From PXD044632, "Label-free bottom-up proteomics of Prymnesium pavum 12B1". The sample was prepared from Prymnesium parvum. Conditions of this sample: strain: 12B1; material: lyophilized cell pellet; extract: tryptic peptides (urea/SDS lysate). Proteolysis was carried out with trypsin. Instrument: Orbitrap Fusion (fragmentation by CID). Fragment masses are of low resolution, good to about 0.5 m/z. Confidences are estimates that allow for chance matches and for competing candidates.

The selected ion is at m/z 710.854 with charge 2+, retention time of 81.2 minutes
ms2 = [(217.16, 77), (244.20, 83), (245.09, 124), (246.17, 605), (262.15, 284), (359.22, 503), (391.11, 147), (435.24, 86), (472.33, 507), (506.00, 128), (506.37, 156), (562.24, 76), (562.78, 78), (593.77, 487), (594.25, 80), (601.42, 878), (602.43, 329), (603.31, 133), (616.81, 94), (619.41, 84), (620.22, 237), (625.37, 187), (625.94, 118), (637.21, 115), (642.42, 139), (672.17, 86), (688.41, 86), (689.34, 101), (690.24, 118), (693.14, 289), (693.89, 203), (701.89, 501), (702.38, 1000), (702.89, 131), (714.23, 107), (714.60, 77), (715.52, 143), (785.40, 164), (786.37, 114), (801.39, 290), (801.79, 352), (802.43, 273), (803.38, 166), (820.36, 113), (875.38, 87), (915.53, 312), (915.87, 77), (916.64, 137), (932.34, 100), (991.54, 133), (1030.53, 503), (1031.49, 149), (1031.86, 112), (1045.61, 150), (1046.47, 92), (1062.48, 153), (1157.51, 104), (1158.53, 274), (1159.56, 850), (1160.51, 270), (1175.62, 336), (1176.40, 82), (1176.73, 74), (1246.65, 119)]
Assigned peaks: {"244.20": "b2-H2O+", "245.09": "b2-NH3+", "246.17": "y2+", "262.15": "b2+", "359.22": "y3+", "391.11": "b3+", "472.33": "y4+", "601.42": "y5+", "602.43": "y5+ isotope", "620.22": "b5+", "689.34": "b6-H2O+", "690.24": "b6-NH3+", "701.89": "prec-H2O++", "714.60": "y6+", "801.39": "y7+", "820.36": "b7+", "915.53": "y8+", "932.34": "b8-NH3+", "1030.53": "y9+", "1031.49": "y9+ isotope", "1062.48": "b9+", "1157.51": "b10-H2O+", "1158.53": "b10-NH3+", "1159.56": "y10+", "1160.51": "y10+ isotope", "1175.62": "b10+", "1246.65": "b11+"}
Peptide candidates:
1. FNEDNSIELIAR	confident
Modified residues: none; Molecular formula: C61H97N17O22; Backbone bonds with an ion: 10 of 11; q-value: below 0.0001; Protein: Serine/threonine-protein phosphatase (AB1Y20_017213, A0AB34IBV5); Species: Prymnesium parvum